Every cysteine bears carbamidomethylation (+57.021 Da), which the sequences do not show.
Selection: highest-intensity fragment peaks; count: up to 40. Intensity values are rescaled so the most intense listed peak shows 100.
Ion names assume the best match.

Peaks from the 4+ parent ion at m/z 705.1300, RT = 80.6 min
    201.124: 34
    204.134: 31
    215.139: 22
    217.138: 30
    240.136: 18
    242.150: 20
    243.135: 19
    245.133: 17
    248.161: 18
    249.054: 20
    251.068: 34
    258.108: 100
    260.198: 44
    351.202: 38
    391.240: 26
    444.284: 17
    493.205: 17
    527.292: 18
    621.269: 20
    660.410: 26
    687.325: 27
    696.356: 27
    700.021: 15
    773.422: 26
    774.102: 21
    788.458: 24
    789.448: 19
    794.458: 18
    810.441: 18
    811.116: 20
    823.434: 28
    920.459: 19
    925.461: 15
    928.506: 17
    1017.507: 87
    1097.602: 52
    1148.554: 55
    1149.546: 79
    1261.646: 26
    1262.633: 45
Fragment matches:
* 204.134 = y2
* 351.202 = y3
* 660.410 = y6
* 789.448 = y7
* 1097.602 = y11
* 794.458 = y15++
* 773.422 = y21+++
* 258.108 = b3
Leading candidate: AADLQ[Deamidated]LEMTQKPHKKPGPGEPLVFGK
Assignment confidence: tentative
Other candidates: AADLQLEMTQ[Deamidated]KPHKKPGPGEPLVFGK, tentative; AADLQLEMTQKPHKKPGPGEPLVFGK via the M+1 peak, speculative
Source protein: Branched-chain-amino-acid aminotransferase, mitochondrial (BCAT2, O15382); Precursor neutral mass: 2816.491 Da

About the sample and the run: The sample under study is from Homo sapiens. Experimental condition: material: colon mucosa biopsy (sigmoid); clinical group: ulcerative colitis (non-inflamed tissue); method: nanoLC C18, Q Exactive Plus, positive DDA, label-free. The proteins had been digested by trypsin. Fragmentation used: HCD.